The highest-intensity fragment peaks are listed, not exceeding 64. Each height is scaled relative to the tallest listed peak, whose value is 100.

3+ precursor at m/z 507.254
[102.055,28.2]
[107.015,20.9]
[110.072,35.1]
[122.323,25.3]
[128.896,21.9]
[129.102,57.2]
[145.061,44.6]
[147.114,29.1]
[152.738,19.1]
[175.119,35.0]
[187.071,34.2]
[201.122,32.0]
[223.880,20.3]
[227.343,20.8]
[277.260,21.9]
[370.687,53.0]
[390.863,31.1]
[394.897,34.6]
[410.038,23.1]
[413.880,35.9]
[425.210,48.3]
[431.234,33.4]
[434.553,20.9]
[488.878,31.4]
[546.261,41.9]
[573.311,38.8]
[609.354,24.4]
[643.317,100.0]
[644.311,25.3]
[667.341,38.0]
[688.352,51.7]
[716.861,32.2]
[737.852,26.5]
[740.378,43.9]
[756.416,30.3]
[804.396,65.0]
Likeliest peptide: SGETVK[GG]HEISYR [near certain, 99%]
Modified residues: a diglycine remnant of ubiquitin on K6
Elemental formula: C64H102N20O23
Theoretical neutral mass: 1518.7427 Da
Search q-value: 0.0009
Neutral mass: 1518.740 Da
Order not shown by the fragments: E3-T4, V5-K6, E8-I9, S10-Y11
Identified fragments:
mz,ion
102.06,imm. E
110.07,imm. H
145.06,b2
175.12,y1
425.21,y3
573.31,y8++
667.34,y5
688.35,y10++
716.86,y11++
804.40,y6

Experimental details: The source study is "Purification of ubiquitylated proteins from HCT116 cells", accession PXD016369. Taxon: Homo sapiens. Protein digestion was performed with trypsin. Instrument = Q Exactive.